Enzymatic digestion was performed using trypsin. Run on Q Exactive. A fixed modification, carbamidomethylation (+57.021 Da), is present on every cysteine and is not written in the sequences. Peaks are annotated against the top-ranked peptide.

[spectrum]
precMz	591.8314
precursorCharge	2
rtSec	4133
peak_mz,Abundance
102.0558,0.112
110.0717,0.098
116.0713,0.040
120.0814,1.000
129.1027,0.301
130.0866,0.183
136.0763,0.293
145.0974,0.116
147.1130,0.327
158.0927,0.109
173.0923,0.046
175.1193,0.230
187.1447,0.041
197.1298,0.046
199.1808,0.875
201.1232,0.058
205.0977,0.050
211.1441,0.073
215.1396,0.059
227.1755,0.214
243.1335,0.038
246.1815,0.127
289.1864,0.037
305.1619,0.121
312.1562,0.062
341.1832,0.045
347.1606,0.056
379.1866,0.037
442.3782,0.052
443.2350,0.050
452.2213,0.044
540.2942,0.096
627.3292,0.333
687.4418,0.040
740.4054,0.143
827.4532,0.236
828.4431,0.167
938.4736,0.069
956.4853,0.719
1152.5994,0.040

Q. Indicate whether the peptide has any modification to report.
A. No, none.

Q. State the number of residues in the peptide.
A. 10 residues in total.

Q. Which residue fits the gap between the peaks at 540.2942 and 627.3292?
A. The gap amounts to 87.0350; the matching residue is serine (S) at residue mass 87.0320.

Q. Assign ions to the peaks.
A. y1 175.1193; y4 540.2942; y5 627.3292; y6 740.4054; y8 956.4853; b2 227.1755; y1-NH3 158.0927; y2-NH3 305.1619; y8-H2O 938.4736; a2 199.1808; int(SL) 201.1232; int(IE-CO) 215.1396; int(IE) 243.1335; immonium E 102.0558; immonium F 120.0814

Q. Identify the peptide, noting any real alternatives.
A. LIESLSAFFR
Estimated confidence: 0.99

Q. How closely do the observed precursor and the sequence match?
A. From the calculated m/z, 591.8295, an error of +3.2 ppm follows.

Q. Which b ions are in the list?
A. b2.

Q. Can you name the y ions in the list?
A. y1, y4, y5, y6 and y8.